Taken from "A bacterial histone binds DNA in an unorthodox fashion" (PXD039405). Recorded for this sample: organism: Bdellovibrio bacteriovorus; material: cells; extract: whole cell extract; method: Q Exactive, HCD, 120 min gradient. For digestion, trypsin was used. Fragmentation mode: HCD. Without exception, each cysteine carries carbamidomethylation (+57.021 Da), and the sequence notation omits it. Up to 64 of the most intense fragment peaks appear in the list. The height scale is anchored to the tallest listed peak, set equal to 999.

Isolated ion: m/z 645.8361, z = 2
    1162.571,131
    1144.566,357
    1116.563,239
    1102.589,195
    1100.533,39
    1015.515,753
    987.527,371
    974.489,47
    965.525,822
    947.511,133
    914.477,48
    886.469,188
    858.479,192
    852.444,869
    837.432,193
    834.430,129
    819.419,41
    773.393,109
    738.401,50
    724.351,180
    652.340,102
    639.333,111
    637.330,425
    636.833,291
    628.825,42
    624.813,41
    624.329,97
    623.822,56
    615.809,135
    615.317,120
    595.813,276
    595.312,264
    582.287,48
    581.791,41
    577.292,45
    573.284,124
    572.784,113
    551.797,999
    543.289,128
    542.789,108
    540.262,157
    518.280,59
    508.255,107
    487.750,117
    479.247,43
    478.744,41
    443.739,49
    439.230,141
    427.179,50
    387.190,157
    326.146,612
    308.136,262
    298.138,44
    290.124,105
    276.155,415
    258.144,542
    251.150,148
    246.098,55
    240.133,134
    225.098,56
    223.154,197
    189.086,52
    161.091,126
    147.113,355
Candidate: none found
Precursor neutral mass: 1289.658 Da